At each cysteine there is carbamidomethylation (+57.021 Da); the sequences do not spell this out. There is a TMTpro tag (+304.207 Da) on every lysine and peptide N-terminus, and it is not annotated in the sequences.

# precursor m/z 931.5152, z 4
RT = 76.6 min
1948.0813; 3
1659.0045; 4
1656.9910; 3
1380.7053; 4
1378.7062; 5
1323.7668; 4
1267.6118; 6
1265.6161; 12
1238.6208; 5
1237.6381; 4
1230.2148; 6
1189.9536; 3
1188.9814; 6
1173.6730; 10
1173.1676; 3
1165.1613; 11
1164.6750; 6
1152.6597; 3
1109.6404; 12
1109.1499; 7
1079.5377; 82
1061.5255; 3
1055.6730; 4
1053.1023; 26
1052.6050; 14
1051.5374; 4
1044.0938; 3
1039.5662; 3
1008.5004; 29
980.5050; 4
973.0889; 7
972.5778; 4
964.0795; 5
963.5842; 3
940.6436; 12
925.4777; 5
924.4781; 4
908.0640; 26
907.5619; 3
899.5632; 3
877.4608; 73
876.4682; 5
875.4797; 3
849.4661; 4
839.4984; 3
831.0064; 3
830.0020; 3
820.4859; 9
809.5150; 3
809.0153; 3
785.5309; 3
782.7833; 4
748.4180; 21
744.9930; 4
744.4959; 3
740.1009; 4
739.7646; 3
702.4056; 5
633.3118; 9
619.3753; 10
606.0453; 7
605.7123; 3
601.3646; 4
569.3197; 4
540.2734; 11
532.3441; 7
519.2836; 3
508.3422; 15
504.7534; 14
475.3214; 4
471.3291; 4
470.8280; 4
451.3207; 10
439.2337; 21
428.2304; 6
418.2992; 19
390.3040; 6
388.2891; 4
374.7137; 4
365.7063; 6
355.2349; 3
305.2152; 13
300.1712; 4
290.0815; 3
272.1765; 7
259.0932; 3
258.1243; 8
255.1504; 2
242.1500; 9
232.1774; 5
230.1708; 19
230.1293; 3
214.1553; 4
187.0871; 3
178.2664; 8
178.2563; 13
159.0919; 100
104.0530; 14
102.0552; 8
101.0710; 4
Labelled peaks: y1 = 451.3207 | y2 = 508.3422 | y3 = 940.6436 | y3^2+ = 470.8280 | y4 = 1055.6730 | y5^2+ = 744.4959 | y6^2+ = 809.0153 | y8^2+ = 908.0640 | y8^3+ = 605.7123 | y9^2+ = 972.5778 | y10^2+ = 1052.6050 | y11^2+ = 1109.1499 | y11^3+ = 739.7646 | y12^2+ = 1173.1676 | b1 = 418.2992 | b2 = 475.3214 | b3 = 532.3441 | b4 = 619.3753 | b5 = 748.4180 | b6 = 877.4608 | b7 = 1008.5004 | b8 = 1079.5377 | b9 = 1265.6161 | b10 = 1378.7062 | y9-H2O^2+ = 963.5842 | y9-NH3^2+ = 964.0795 | y10-NH3^2+ = 1044.0938 | b4-H2O = 601.3646 | b8-H2O = 1061.5255 | a1 = 390.3040 | a6 = 849.4661 | a7 = 980.5050 | a8 = 1051.5374 | int LQ-CO = 214.1553 | int AW-CO = 230.1293 | int LQ = 242.1500 | int AW = 258.1243 | int EE = 259.0932 | int WL-CO = 272.1765 | int CE = 290.0815 | int WL = 300.1712 | int LQI = 355.2349 | int WLQ = 428.2304 | int PTEKD = 875.4797 | imm. Q = 101.0710 | imm. E = 102.0552 | imm. M = 104.0530 | imm. W = 159.0919 | tag ion = 305.2152 | y3^2+ M+1 = 471.3291 | y8^3+ M+1 = 606.0453 | y11^3+ M+1 = 740.1009 | y5^2+ M+1 = 744.9930 | y6^2+ M+1 = 809.5150 | y10^2+ M+1 = 1053.1023
Assignment: IGGSEEMAWLQICEPTEKDKGK - near certain
Modified residues: only the fixed ones
Molecular formula: C139[13C]28H272N32[15N]8O49S2
Calculated mass: 3722.0165 Da
Matched intensity: 70%
Bonds covered: 20 of 21
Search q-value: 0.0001
Source protein: Myomesin 2 (Myom2, Q14BI5)
Taxon: Mus musculus
Neutral mass: 3722.032 Da

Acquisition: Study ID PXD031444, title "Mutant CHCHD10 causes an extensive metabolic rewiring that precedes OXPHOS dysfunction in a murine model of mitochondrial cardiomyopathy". Material from Mus musculus was analysed. The sample: material: heart. Cleavage enzyme: trypsin. Mass spectrometer: Orbitrap Fusion Lumos. Fragmentation method: HCD.